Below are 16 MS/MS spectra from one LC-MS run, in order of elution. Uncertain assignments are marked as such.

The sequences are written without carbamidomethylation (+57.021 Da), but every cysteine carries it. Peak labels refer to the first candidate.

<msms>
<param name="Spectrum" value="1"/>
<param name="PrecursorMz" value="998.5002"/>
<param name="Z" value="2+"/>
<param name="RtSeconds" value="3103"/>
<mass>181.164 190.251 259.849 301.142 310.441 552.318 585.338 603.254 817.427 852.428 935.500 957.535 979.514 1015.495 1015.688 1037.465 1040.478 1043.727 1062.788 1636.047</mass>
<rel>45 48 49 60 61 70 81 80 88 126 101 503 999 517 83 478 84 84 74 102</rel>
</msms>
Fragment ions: none
ID: no reliable match

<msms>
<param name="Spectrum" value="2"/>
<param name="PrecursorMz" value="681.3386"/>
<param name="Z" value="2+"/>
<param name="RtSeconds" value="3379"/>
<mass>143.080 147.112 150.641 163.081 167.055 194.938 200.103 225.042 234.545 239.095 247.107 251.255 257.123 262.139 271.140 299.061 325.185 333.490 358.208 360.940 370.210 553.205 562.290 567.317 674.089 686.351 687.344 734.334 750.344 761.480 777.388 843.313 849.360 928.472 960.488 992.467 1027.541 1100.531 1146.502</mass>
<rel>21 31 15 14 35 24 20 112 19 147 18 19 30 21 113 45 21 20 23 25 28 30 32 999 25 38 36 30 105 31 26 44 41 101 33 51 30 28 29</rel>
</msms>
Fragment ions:
750.344	y6
992.467	y8
143.080	b2
271.140	b3
370.210	b4
686.351	y6-64
928.472	y8-64
1027.541	y9-64
ID: AAQVLEPEM[Oxidation]TTR, 30%; or another sequence or form, 70%

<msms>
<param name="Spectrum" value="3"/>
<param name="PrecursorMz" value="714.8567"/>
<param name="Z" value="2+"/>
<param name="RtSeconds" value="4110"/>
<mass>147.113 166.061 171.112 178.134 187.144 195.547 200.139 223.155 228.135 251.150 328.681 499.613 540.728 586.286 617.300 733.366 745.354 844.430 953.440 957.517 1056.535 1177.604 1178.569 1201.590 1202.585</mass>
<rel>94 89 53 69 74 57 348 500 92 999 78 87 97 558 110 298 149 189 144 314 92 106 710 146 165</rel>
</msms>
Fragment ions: none
ID: not identified

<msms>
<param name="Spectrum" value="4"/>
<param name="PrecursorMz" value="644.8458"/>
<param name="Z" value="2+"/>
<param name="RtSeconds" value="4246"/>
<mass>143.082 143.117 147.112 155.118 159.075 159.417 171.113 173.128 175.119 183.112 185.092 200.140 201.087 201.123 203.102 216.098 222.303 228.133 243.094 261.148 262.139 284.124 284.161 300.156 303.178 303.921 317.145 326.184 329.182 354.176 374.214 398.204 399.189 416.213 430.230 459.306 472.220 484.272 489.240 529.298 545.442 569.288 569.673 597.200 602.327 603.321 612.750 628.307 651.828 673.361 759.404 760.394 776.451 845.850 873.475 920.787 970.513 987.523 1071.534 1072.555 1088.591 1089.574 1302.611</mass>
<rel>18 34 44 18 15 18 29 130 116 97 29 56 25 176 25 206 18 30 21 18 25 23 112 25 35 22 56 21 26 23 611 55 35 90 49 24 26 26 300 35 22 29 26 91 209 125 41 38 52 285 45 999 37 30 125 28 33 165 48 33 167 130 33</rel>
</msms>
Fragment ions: none
ID: no peptide assigned

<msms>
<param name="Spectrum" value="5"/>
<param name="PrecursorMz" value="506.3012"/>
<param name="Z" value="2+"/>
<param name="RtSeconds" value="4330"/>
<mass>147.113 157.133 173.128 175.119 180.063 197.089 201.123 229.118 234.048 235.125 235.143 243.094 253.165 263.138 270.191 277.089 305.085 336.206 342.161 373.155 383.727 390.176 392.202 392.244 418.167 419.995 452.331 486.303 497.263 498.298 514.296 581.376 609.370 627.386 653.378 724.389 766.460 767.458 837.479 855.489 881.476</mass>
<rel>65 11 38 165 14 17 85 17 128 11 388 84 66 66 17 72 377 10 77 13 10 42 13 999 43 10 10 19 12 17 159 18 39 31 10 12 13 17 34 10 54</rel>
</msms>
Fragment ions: none
ID: not identified

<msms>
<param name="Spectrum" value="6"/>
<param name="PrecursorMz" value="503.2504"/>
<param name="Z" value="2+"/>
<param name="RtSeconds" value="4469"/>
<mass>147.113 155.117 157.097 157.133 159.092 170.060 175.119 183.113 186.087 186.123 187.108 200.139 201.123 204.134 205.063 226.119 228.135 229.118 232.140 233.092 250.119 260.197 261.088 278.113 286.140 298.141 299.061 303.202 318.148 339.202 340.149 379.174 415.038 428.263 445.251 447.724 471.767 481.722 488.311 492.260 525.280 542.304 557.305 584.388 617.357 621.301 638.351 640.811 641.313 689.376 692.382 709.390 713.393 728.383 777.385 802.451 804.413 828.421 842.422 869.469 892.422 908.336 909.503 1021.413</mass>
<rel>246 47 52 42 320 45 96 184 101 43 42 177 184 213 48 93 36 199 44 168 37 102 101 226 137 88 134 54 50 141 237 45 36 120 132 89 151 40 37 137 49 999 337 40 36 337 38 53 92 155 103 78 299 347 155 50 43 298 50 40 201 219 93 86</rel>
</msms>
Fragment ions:
175.119	y1
445.251	y4
542.304	y5
728.383	y6
842.422	y7
278.113	b2
525.280	y5-17
261.088	b2-17
250.119	a2
159.092	immonium W
ID: YNWPGNVR, 90%

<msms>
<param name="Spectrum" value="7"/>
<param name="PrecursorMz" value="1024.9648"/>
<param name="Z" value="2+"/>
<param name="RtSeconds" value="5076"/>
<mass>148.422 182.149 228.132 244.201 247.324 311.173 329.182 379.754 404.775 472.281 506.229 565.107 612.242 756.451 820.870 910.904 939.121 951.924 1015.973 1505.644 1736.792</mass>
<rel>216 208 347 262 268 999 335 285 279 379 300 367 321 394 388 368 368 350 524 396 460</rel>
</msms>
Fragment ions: none
ID: unknown

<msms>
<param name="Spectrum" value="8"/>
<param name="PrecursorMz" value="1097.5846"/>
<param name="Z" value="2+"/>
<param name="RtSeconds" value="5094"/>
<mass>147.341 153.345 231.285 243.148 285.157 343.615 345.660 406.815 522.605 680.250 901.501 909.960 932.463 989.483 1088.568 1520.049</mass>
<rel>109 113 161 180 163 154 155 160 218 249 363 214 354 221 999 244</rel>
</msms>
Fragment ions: none
ID: no confident match

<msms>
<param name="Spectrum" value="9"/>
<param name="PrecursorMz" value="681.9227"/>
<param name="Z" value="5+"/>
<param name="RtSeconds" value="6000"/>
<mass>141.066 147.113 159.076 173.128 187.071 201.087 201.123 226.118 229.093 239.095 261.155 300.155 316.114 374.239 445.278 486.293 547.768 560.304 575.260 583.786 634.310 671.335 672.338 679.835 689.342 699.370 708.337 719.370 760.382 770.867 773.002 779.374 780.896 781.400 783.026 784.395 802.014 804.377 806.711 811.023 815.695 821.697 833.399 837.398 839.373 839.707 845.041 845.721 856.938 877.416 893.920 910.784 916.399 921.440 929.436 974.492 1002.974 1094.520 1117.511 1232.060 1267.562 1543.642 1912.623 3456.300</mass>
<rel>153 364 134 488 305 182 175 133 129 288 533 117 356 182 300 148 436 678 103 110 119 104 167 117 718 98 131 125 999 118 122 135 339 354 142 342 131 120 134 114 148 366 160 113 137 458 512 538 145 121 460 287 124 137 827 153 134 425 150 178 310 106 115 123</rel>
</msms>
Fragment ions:
147.113	y1
261.155	y2
374.239	y3
445.278	y4
560.304	y5
689.342	y6
760.382	y7
679.835	y13^2
910.784	y24^3
187.071	b2
1117.511	b19^2
845.041	b22^3
671.335	y6-18
159.076	a2
300.155	internal-AVE
316.114	internal-AED
ID: ADNNNFPAHERPFDEHRDAVEALAEDALNK, 90%

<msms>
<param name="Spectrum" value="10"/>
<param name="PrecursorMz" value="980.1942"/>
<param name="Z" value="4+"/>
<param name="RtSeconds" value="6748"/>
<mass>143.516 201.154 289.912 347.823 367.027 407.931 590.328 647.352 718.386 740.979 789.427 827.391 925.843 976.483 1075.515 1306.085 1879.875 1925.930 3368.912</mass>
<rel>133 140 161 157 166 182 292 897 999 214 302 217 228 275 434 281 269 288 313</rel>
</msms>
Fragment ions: none
ID: unassigned

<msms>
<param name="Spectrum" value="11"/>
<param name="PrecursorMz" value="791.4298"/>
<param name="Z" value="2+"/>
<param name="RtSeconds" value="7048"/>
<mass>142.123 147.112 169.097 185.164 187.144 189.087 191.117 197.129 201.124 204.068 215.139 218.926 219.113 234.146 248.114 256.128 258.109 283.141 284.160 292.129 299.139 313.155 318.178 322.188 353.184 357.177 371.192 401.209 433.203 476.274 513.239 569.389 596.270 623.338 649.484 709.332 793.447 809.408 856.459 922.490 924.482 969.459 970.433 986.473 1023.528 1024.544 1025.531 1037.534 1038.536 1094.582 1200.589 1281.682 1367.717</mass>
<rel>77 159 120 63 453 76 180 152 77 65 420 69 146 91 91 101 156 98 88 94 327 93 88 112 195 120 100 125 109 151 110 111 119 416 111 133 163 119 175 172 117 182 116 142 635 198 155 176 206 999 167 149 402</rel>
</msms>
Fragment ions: none
ID: not identified

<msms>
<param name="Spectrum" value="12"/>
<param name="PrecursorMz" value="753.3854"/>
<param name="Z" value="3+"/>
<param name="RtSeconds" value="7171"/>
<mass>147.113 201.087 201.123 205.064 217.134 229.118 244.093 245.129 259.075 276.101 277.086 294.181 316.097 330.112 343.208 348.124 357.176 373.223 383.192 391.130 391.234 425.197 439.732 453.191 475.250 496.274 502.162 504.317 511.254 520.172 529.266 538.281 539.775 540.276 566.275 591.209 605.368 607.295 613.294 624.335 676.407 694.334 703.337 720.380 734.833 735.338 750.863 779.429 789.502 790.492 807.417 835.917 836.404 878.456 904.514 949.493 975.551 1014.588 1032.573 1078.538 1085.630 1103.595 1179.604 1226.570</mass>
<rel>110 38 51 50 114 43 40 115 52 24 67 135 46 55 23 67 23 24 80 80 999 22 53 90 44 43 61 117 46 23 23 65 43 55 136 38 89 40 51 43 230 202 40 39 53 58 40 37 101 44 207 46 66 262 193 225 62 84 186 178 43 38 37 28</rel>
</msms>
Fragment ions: none
ID: no reliable match

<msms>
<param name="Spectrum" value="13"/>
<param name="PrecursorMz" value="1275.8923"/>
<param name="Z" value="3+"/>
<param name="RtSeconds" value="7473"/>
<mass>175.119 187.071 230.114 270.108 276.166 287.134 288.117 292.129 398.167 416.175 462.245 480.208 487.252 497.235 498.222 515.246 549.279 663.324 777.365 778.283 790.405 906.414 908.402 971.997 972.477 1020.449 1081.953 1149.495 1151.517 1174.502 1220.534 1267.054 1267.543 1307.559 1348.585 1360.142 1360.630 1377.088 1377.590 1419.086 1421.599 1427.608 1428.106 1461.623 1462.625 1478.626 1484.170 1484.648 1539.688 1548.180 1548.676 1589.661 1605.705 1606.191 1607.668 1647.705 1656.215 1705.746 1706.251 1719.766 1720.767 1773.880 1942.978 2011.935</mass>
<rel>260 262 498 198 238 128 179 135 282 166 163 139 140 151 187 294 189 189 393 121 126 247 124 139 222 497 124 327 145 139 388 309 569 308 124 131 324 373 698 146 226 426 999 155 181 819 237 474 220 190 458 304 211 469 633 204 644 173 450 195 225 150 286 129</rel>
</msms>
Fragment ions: none
ID: no confident match

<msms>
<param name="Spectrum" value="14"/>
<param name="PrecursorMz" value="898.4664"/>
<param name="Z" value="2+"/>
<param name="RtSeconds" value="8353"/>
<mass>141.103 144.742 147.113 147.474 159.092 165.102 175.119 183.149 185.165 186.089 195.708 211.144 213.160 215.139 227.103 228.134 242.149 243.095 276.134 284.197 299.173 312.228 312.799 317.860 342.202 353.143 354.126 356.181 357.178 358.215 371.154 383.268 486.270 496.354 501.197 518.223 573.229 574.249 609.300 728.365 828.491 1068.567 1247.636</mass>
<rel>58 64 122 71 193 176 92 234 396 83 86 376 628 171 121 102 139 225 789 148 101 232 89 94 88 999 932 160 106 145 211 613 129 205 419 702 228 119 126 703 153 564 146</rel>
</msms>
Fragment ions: none
ID: no peptide assigned

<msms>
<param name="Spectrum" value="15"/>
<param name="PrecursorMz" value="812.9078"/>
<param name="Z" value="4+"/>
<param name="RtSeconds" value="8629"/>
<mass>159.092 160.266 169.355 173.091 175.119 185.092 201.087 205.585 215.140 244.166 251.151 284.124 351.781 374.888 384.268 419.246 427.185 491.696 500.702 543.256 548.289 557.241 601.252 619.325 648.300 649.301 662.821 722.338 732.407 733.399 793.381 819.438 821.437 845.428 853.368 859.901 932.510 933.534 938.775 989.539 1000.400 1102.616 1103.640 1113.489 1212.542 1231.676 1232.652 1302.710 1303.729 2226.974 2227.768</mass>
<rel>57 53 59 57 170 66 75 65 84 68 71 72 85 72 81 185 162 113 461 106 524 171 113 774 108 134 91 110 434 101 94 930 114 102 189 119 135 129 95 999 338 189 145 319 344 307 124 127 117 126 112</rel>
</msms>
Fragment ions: none
ID: not identified

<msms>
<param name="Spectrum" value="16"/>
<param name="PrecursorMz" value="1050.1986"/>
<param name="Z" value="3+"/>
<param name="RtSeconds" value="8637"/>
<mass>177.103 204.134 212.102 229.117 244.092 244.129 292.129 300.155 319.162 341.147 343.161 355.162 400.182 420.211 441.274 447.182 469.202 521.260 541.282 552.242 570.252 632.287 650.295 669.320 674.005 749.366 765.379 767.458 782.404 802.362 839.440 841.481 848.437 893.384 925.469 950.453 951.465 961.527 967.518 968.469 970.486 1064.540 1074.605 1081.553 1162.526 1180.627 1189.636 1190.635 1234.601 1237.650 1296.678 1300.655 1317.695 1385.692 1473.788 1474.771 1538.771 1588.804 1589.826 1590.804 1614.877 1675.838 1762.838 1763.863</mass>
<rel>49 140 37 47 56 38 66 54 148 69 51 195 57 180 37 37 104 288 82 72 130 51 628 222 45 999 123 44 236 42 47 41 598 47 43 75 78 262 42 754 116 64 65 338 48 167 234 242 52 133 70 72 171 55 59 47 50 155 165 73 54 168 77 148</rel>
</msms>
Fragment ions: none
ID: unknown

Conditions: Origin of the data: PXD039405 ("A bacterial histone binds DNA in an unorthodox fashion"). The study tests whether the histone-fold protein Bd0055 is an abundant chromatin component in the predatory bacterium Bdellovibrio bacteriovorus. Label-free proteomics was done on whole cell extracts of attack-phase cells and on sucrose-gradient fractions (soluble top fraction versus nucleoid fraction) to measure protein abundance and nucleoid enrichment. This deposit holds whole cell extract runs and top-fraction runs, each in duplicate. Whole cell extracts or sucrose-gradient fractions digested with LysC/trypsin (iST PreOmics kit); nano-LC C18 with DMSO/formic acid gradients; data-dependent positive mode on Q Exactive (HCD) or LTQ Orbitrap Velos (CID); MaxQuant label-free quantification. Recorded for this sample: organism: Bdellovibrio bacteriovorus; material: cells; extract: whole cell extract; method: Q Exactive, HCD, 120 min gradient. Cleaved with trypsin. The fragmentation method was HCD.